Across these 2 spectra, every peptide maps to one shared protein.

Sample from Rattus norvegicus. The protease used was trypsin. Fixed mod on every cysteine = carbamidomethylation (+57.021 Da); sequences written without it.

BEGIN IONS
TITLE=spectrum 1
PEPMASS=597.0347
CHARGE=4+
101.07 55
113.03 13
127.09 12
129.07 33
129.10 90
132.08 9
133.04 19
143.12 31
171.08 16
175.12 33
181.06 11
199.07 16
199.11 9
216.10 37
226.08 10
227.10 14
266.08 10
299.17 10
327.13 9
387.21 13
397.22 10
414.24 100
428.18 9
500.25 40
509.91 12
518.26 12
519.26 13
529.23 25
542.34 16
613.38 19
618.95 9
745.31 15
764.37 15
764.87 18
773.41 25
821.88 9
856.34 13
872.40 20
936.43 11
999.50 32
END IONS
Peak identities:
101.07 → Q immonium
133.04 → C(cam) immonium
175.12 → y1
199.07 → b2-NH3
199.11 → internal PE-CO
216.10 → b2
227.10 → internal PE
299.17 → internal QGL
327.13 → b3-NH3
387.21 → y7++
397.22 → y4-NH3
414.24 → y4
500.25 → y9++
509.91 → y13+++
529.23 → internal DQRE
542.34 → y5
613.38 → y6
764.37 → y13++
764.87 → y13++ iso1
773.41 → y7
821.88 → y14++
872.40 → y15++
936.43 → y16++
999.50 → y9
Interpretation: TNQGLQTDQREDPECAKPAAR
Estimated confidence: 0.99

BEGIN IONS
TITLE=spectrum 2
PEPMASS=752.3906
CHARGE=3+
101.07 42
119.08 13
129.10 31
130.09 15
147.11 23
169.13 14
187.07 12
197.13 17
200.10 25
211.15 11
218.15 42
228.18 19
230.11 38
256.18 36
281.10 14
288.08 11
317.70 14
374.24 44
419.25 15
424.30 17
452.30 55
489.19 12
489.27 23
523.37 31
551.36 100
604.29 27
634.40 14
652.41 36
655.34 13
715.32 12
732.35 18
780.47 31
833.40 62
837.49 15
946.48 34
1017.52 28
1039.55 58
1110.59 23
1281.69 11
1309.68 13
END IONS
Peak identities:
101.07 → Q immonium
129.10 → y1-H2O
130.09 → y1-NH3
147.11 → y1
169.13 → internal VP-CO
187.07 → internal DA
197.13 → internal VP
200.10 → internal AQ
218.15 → y2
228.18 → a2
230.11 → internal TQ
256.18 → b2
288.08 → internal DDG
317.70 → b6-H2O++
374.24 → y4
419.25 → b8++
424.30 → a4
452.30 → b4
489.27 → y5
523.37 → a5
551.36 → b5
604.29 → y6
634.40 → b6-H2O
652.41 → b6
655.34 → b13++
715.32 → y7-NH3
732.35 → y7
780.47 → b7
833.40 → y8
837.49 → b8
946.48 → y9
1017.52 → y10
1039.55 → b10
1110.59 → b11
1281.69 → a13
1309.68 → b13
Interpretation: RVPVVTQGSDAQALTQDDGVAK
Estimated confidence: 0.99

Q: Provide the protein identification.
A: Complement C3 (C3, P01026).